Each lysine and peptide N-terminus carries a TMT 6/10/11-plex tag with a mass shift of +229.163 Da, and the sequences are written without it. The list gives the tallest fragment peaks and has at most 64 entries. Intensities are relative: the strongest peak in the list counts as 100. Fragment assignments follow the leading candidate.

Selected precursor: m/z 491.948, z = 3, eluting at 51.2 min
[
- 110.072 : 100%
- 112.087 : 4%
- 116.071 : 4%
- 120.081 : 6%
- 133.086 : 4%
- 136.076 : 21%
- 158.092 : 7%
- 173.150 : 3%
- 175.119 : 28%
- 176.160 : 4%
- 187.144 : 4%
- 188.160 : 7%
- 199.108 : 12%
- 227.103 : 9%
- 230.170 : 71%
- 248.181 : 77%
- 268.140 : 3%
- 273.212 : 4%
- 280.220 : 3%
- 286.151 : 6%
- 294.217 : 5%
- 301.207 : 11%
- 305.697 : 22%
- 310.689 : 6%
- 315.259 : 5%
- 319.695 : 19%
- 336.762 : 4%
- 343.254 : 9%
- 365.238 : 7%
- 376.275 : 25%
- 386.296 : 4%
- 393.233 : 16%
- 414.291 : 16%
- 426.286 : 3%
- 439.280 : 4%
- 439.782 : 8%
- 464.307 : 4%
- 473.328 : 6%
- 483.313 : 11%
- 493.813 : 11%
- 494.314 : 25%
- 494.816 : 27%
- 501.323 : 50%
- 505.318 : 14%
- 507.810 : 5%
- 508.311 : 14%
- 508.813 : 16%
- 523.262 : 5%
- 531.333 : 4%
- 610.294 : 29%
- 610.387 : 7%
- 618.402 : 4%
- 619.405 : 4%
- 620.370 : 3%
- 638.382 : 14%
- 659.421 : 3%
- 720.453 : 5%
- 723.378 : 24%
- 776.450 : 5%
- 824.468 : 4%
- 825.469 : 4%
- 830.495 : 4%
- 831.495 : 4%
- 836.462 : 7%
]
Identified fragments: 110.072 Imm-H, 112.087 Imm-R-NH3, 136.076 Imm-Y, 158.092 y1-NH3, 175.119 y1, 230.170 whole tag, 273.212 a1, 286.151 y2-NH3, 301.207 b1, 310.689 b4-H2O++, 319.695 b4++, 386.296 a2, 414.291 b2, 473.328 a3, 483.313 b3-H2O, 501.323 b3, 523.262 y4, 610.294 y5, 610.387 a4, 620.370 b4-H2O, 638.382 b4, 723.378 y6, 836.462 y7
Candidate sequences:
1. AISHLISGYQR | 99%
PTMs: only the fixed ones | Calculated mass: 1472.8303 Da | Share of listed intensity explained: 53% | Bonds covered: 8 of 10 | From protein: Pregnancy zone protein (LOC100061763, F6REX3) | Protein positions: 1010-1020 | Organism: Equus caballus

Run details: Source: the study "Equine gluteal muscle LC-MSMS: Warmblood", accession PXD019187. Sample origin: Equus caballus. Conditions of this sample: strain: Warmblood; material: gluteus medius muscle; mixed groups: myofibrillar myopathy and control horses in one TMT10 set; extract: RIPA buffer protein extract, tryptic peptides. Digestion: trypsin. The data come from Q Exactive HF.